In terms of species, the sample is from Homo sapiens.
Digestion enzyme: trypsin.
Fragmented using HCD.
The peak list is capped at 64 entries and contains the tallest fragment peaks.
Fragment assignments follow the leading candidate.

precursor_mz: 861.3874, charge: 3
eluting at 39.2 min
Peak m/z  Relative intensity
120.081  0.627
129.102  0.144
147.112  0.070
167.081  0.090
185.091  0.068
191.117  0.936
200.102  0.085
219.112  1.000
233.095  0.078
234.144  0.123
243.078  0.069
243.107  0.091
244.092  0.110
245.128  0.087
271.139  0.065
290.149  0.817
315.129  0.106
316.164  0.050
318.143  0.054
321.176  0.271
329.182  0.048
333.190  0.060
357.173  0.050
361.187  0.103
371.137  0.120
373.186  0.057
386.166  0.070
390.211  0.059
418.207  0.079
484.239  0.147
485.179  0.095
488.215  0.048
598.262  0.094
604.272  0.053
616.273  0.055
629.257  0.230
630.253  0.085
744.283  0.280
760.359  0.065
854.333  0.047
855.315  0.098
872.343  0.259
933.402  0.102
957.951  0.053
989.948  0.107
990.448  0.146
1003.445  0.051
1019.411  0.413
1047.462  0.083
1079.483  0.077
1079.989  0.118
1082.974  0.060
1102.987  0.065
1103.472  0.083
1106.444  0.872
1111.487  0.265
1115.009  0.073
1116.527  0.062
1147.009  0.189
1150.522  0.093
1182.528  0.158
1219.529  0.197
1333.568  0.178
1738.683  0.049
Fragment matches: y1 +K at 147.112, y2 +S at 234.144, y3 +S at 321.176, y4 +Y at 484.239, y15^2 at 933.402, y16^2 +I at 989.948, y17^2 +D at 1047.462, y18^2 +A at 1082.974, y19^2 +G at 1111.487, y20^2 +A at 1147.009, y21^2 +A at 1182.528, b2 +AF at 219.112, b3 +A at 290.149, b4 +A at 361.187, b5 +G at 418.207, b7 +AD at 604.272, y1-H2O at 129.102, a2 at 191.117, a4 at 333.190, a5 at 390.211, internal AAG at 200.102, internal QN[+0.9840] at 244.092, internal AAGA at 271.139, internal AGAD at 315.129, internal QN[+0.9840]L at 357.173, internal MQN[+0.9840]L at 488.215, imm(F) at 120.081, y16^2 13C at 990.448
Possible peptides:
#1 AFAAGADIKEMQN[+0.9840]LSFQDC[+57.0215]YSSK	toss-up, 40%
#2 AFAAGADIKEMQ[+0.9840]NLSFQDC[+57.0215]YSSK	long shot, 35%
#3 AFAAGADIKEMQNLSFQ[+0.9840]DC[+57.0215]YSSK	long shot, 25%
Localization is not certain.
From protein: Enoyl-CoA hydratase, mitochondrial (ECHS1, P30084)